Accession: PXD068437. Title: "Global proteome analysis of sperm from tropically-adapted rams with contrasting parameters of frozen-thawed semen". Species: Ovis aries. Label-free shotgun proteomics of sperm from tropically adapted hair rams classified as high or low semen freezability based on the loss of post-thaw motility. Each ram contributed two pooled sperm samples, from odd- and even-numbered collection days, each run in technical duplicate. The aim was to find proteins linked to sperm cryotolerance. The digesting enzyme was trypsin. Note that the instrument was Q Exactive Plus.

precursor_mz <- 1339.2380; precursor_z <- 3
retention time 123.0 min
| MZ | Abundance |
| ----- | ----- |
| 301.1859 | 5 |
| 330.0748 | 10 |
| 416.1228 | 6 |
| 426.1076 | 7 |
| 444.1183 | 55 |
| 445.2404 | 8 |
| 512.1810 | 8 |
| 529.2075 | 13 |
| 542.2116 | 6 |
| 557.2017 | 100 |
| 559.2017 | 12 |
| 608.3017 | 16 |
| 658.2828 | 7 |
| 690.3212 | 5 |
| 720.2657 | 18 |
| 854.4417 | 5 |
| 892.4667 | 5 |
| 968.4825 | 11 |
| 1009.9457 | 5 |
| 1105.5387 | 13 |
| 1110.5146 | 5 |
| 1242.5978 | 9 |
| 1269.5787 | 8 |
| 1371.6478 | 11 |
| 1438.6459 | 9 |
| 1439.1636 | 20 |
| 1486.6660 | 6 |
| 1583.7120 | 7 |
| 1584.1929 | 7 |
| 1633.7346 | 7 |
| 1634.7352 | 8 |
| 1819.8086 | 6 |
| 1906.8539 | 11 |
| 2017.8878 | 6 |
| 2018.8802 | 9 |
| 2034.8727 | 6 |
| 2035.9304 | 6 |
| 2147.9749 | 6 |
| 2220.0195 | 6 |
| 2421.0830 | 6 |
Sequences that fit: {"C[Pyro-carbamidomethyl]GENLYMSSDPTAWSDAIQSWFDEHHNFVYGSGPK": "likely, 70%"}
Neutral mass: 4014.692 Da
Identified fragments: {"y3": 301.1859, "b3": 330.0748, "a4": 416.1228, "b4-18": 426.1076, "b4": 444.1183, "y5": 445.2404, "a5": 529.2075, "b5": 557.2017, "y6": 608.3017, "int(PTAWSD)": 658.2828, "b6": 720.2657, "y8": 854.4417, "y9": 968.4825, "y10": 1105.5387, "y11": 1242.5978, "y12": 1371.6478, "y25(2+)": 1438.6459, "y13": 1486.6660, "y14": 1633.7346, "y14+i": 1634.7352, "y15": 1819.8086, "y16": 1906.8539, "y17-17": 2017.8878, "y17-17+i": 2018.8802, "y18": 2147.9749, "y21": 2421.0830}